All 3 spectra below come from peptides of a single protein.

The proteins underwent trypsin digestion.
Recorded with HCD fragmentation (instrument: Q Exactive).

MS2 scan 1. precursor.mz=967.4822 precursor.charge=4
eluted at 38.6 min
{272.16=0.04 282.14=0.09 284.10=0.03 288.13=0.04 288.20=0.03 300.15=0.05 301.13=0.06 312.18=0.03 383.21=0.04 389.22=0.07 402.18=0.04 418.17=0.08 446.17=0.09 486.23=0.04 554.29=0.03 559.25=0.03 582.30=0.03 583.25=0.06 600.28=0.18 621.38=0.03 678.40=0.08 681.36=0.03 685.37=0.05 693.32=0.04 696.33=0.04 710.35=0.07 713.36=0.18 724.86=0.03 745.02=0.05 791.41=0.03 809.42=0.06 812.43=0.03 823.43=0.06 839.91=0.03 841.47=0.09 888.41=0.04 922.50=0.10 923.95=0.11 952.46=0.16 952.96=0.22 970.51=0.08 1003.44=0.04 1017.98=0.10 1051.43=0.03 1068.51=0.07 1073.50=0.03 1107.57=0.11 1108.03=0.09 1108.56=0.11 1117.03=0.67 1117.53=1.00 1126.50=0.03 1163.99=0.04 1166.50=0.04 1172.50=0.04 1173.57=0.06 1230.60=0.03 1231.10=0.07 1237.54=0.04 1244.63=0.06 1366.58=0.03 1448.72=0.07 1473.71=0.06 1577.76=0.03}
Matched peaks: {"272.16": "int. SAL", "282.14": "int. PTT-H2O", "288.13": "int. TW", "288.20": "y2", "300.15": "int. PTT", "301.13": "int. WN", "389.22": "b3", "402.18": "int. TWN", "486.23": "int. PTTW", "554.29": "y9++", "600.28": "int. PTTWN", "621.38": "y5", "678.40": "y6", "693.32": "b6-NH3", "710.35": "b6", "713.36": "int. PTTWNI", "724.86": "y12++", "745.02": "y20+++", "823.43": "b7", "839.91": "y14++", "841.47": "y7", "922.50": "b8", "923.95": "y16++", "952.46": "y17++", "952.96": "y17++ 13C", "970.51": "y8", "1017.98": "y18++", "1068.51": "y19++", "1107.57": "y9", "1108.03": "y20-H2O++", "1117.03": "y20++", "1117.53": "y20++ 13C", "1173.57": "y21++", "1230.60": "y22++", "1231.10": "y22++ 13C", "1244.63": "y10", "1448.72": "y12", "1577.76": "y13"}
Peptide: IQFYSALVPTTWNIPTMGPATEGFHHEYGPHVIR (0.99)

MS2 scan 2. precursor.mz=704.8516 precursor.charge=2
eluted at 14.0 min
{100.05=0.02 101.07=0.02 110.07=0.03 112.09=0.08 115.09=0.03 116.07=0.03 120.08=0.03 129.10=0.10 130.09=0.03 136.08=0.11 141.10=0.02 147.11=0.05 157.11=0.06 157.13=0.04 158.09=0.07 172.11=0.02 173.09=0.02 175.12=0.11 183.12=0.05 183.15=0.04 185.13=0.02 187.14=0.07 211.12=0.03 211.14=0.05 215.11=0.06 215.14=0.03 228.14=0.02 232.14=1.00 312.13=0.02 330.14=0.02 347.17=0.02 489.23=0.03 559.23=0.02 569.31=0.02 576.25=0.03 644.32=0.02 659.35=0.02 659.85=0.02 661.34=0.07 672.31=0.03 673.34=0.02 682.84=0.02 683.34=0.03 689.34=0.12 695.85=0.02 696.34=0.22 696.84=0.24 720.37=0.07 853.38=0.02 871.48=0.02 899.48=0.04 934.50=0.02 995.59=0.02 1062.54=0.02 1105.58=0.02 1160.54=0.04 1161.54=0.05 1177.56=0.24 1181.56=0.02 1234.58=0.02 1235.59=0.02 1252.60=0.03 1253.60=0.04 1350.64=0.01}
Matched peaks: {"112.09": "imm. R-NH3", "136.08": "imm. Y", "157.11": "y1-H2O", "158.09": "y1-NH3", "175.12": "y1", "183.15": "int. IP-CO", "187.14": "int. TI-CO", "211.12": "b2-NH3", "211.14": "int. IP", "215.11": "y2-NH3", "215.14": "int. TI", "228.14": "b2", "232.14": "y2", "330.14": "y3-NH3", "347.17": "y3", "489.23": "int. PLYD", "559.23": "b5-NH3", "576.25": "b5", "661.34": "a6", "672.31": "b6-NH3", "689.34": "b6", "695.85": "prec-H2O++", "696.34": "prec-NH3++", "696.84": "prec-NH3++ 13C", "720.37": "y6", "871.48": "a8", "899.48": "b8", "934.50": "y8", "1062.54": "b9", "1160.54": "b10-NH3", "1161.54": "b10-NH3 13C", "1177.56": "b10", "1181.56": "y10", "1234.58": "b11", "1235.59": "b11 13C", "1252.60": "y11", "1253.60": "y11 13C"}
Peptide: RAC[+57.0215]STIPLYDGR (0.99)

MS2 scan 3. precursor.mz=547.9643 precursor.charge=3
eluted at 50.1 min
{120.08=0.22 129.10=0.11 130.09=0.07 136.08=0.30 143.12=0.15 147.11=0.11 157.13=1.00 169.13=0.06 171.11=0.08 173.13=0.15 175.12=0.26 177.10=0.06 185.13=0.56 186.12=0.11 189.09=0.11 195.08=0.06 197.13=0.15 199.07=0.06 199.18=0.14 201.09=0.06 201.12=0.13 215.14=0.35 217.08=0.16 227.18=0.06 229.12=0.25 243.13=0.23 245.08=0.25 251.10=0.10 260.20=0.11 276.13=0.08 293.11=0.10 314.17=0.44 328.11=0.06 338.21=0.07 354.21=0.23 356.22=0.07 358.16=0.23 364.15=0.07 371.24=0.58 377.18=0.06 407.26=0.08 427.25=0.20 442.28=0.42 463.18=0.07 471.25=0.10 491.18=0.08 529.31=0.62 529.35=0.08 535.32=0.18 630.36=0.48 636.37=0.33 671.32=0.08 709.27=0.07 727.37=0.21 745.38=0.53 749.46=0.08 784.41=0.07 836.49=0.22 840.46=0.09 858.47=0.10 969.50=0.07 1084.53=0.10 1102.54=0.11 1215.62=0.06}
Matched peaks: {"157.13": "a2", "169.13": "int. PV-CO", "175.12": "y1", "185.13": "b2", "186.12": "y3++", "189.09": "int. TS", "197.13": "int. PV", "199.07": "int. DT-H2O", "199.18": "int. IL-CO", "201.12": "int. LD-CO", "215.14": "int. IE-CO", "217.08": "int. DT", "227.18": "int. IL", "229.12": "int. LD", "243.13": "int. IE", "245.08": "int. DE", "314.17": "b3", "338.21": "int. IEI-H2O", "354.21": "y3-NH3", "356.22": "int. IEI", "358.16": "int. LDE", "371.24": "y3", "427.25": "b4", "442.28": "y4", "471.25": "int. EILD", "529.31": "y5", "630.36": "y6", "727.37": "y7-H2O", "745.38": "y7", "784.41": "b7", "840.46": "y8-H2O", "858.47": "y8", "969.50": "y9-H2O", "1084.53": "y10-H2O", "1102.54": "y10", "1215.62": "y11"}
Peptide: AIEILDELDTSAPVR (0.99)
Another precursor seems to contribute: ETDYEAVSLTGAFLK, 3+, precursor 548.61. Ions: y1 147.11, y2 260.20, y3 407.26, y5 535.32, y6 636.37, b6 709.27, y7 749.46, y8 836.49

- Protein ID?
  Coenzyme F420 hydrogenase subunit alpha (frhA, P19496, Methanothermobacter thermautotrophicus).

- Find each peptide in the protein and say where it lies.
  RACSTIPLYDGR (244-255), AIEILDELDTSAPVR (294-308), IQFYSALVPTTWNIPTMGPATEGFHHEYGPHVIR (342-375).

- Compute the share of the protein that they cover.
  61 out of 405 residues (15%).